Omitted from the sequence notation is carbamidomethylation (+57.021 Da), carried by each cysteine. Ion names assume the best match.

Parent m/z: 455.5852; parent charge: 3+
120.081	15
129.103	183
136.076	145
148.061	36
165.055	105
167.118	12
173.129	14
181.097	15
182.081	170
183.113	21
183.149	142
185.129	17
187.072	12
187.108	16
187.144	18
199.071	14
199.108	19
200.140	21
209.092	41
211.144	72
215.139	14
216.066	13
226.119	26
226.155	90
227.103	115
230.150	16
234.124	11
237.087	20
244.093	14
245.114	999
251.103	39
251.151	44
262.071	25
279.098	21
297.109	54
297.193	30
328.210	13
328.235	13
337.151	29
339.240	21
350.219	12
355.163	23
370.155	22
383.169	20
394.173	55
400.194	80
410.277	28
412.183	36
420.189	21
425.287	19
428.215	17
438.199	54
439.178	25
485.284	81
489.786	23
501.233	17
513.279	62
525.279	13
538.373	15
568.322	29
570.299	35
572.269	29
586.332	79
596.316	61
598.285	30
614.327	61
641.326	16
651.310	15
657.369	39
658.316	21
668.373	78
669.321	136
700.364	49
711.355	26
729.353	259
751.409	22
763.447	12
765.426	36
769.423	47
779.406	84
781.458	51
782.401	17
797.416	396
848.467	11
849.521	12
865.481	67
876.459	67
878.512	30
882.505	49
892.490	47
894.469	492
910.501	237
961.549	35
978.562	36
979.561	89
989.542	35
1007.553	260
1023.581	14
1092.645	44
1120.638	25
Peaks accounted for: 148.061 = y1 | 245.114 = y2 | 211.144 = b2 | 339.240 = b3 | 410.277 = b4 | 538.373 = b5 | 781.458 = b8 | 910.501 = b9 | 1007.553 = b10 | 1120.638 = b11 | 227.103 = y2-H2O | 763.447 = b8-H2O | 892.490 = b9-H2O | 989.542 = b10-H2O | 183.149 = a2 | 882.505 = a9 | 979.561 = a10 | 1092.645 = a11 | 244.093 = GGE internal | 297.193 = PKA internal | 328.235 = KAK internal | 425.287 = PKAK internal
Call: LPKAKGGEEPLPE
Confidence: firm, 99%
PTMs: none
Mass error: -0.7 ppm
Organism: Caenorhabditis elegans
Cleavage: one end was not made by the enzyme
Stretches of unproven order: L1-P2, G6-E8

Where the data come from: The specimen is from Caenorhabditis elegans. The sample: strain: syp-4::ha(ie29); gfp::cosa-1(meIs8); genotype: HA-tagged SYP-4, GFP-tagged COSA-1; material: meiotic nuclei from germline; time: young adult (48 hours after L1); medium: peptone-enriched nematode growth medium with E. coli OP50; treatment: bait: anti-HA antibody (SYP-4::HA); extract: anti-HA immunoprecipitation, in-gel digestion. Digestion protease: chymotrypsin.